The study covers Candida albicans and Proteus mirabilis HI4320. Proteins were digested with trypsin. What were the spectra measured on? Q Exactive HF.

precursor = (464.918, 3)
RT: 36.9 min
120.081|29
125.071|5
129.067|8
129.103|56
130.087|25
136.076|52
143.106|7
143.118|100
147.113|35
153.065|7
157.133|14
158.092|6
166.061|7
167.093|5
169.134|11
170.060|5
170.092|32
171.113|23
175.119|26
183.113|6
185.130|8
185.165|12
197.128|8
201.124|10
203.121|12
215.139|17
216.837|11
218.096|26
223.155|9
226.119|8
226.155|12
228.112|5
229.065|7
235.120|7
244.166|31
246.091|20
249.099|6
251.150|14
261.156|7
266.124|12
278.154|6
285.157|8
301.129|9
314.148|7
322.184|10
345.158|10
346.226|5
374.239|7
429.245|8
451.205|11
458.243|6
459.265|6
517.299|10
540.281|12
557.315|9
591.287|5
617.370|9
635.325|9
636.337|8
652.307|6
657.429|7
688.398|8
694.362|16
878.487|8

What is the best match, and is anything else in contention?
1) GINMVALHQGQPK, 0.99

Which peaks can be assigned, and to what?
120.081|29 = n/a
125.071|5 = n/a
129.067|8 = n/a
129.103|56 = y1-H2O
130.087|25 = y1-NH3
136.076|52 = n/a
143.106|7 = n/a
143.118|100 = a2
147.113|35 = y1
153.065|7 = n/a
157.133|14 = n/a
158.092|6 = n/a
166.061|7 = n/a
167.093|5 = n/a
169.134|11 = n/a
170.060|5 = n/a
170.092|32 = n/a
171.113|23 = b2
175.119|26 = n/a
183.113|6 = n/a
185.130|8 = n/a
185.165|12 = n/a
197.128|8 = n/a
201.124|10 = n/a
203.121|12 = n/a
215.139|17 = n/a
216.837|11 = n/a
218.096|26 = n/a
223.155|9 = n/a
226.119|8 = n/a
226.155|12 = y2-H2O
228.112|5 = n/a
229.065|7 = n/a
235.120|7 = n/a
244.166|31 = y2
246.091|20 = n/a
249.099|6 = n/a
251.150|14 = n/a
261.156|7 = n/a
266.124|12 = n/a
278.154|6 = n/a
285.157|8 = b3
301.129|9 = n/a
314.148|7 = int(QGQ)
322.184|10 = n/a
345.158|10 = int(NMV)
346.226|5 = n/a
374.239|7 = n/a
429.245|8 = y4
451.205|11 = int(HQGQ)
458.243|6 = int(INMV)
459.265|6 = n/a
517.299|10 = n/a
540.281|12 = y5-NH3
557.315|9 = n/a
591.287|5 = n/a
617.370|9 = n/a
635.325|9 = n/a
636.337|8 = n/a
652.307|6 = n/a
657.429|7 = n/a
688.398|8 = n/a
694.362|16 = y6
878.487|8 = y8

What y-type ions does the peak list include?
y1, y2, y4, y6 and y8.